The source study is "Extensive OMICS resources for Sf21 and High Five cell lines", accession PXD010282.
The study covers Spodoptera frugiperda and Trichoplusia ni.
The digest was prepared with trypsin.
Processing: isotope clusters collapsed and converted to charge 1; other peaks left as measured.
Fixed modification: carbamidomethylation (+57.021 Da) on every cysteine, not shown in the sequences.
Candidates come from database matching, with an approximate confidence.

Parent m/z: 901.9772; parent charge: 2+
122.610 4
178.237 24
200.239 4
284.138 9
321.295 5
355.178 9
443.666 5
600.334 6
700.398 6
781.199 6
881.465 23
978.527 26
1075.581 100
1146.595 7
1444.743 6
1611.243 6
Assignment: YPLPWAPPPPSPLGDAK [90%]
Calculated mass: 1801.9403 Da; Mass error: -0.3 ppm; Bonds covered: 5 of 16; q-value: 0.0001; Neutral mass: 1801.940 Da; Residues the ladder does not order: Y1-W5, P9-S11, P12-K17
Ions assigned: y6 (600.334); y9 +PPS (881.465); y10 +P (978.527); y11 +P (1075.581); y12 +A (1146.595); internal PW (284.138); internal PWA (355.178)